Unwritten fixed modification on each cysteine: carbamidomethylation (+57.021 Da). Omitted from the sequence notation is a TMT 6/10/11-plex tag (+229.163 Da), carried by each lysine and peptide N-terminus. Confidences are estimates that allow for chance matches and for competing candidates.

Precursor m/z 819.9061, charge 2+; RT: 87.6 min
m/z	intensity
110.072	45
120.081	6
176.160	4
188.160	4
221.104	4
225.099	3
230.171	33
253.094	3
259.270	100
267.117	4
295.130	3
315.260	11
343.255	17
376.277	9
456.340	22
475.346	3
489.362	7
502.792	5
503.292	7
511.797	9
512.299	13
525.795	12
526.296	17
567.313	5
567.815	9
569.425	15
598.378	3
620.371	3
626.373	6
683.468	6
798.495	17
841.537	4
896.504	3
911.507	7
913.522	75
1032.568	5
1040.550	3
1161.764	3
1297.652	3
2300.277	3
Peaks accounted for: 295.130 -> y2 +FE | 343.255 -> b1 +I | 456.340 -> b2 +L | 569.425 -> b3 +I | 683.468 -> b4 +N | 798.495 -> b5 +D | 913.522 -> b6 +D | 525.795 -> b7 2+ +H | 896.504 -> b6-NH3 | 1032.568 -> b7-H2O | 315.260 -> a1 | 225.099 -> int. DH-CO | 253.094 -> int. DH | 110.072 -> immonium H | 120.081 -> immonium F | 230.171 -> whole tag
Sequence: ILINDDHM(+15.99)FFE - high
Mods: oxidation on M8; Molecular formula: C72[13C]4H112N15[15N]O22S; Calculated monoisotopic mass: 1637.7962 Da; Explained intensity: 54%; Protein match: 2',3'-cyclic-nucleotide 2'-phosphodiesterase (ymdB, O31775); Position in protein: 254-264

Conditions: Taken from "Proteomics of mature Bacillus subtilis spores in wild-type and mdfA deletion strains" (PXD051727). Origin (species): Bacillus subtilis PY79. Experimental condition: strain: PY79; material: mature spores; extract: high pH reversed-phase peptide fraction; fraction: 3. Proteolysis was carried out with trypsin. Analysis was carried out on Orbitrap Fusion.